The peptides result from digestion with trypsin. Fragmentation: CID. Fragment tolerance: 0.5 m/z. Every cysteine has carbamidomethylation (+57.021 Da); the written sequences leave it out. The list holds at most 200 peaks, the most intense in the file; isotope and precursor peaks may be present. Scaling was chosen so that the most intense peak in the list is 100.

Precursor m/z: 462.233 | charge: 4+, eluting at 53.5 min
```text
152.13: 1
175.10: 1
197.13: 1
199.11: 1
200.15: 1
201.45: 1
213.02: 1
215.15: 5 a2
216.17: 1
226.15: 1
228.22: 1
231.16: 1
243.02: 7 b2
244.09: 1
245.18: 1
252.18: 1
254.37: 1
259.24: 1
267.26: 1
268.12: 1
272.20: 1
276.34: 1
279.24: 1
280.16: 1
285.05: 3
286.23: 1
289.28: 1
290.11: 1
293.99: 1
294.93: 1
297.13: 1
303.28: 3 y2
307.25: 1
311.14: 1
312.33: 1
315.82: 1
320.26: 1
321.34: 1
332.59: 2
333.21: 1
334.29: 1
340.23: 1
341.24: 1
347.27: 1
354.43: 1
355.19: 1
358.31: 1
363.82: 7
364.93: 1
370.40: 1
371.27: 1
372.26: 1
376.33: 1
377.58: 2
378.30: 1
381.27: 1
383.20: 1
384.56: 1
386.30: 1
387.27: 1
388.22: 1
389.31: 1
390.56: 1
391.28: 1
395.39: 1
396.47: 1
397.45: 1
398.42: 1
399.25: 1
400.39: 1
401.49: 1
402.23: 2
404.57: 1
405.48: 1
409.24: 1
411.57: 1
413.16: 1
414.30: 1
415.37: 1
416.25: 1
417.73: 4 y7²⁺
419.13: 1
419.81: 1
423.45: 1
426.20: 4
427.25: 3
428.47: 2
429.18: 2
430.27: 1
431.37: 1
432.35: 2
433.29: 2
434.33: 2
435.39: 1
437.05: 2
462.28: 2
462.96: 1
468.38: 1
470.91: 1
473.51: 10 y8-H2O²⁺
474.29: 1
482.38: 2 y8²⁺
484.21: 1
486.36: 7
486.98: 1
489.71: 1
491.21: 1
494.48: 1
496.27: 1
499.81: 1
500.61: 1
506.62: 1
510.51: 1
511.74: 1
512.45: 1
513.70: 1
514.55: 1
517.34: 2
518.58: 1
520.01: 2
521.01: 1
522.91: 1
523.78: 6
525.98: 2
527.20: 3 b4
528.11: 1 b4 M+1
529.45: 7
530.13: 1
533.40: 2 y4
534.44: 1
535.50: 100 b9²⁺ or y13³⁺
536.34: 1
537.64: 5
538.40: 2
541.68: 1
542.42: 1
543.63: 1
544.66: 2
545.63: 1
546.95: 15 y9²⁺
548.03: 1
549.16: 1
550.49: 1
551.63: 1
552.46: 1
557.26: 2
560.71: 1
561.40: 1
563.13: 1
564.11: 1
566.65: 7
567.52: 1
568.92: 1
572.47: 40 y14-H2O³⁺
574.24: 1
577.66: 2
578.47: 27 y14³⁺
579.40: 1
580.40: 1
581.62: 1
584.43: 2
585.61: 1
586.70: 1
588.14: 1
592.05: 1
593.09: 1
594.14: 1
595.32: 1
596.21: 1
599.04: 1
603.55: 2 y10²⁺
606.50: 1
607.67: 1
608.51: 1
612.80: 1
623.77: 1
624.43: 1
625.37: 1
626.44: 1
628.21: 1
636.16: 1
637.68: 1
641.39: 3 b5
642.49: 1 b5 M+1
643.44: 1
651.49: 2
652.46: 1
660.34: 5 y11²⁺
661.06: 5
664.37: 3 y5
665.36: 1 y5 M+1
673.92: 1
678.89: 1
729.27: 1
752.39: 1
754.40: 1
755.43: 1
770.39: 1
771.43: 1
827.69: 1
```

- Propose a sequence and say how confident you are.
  {"LEFHNIET(fo)GIMTEKR": "good, 90%"}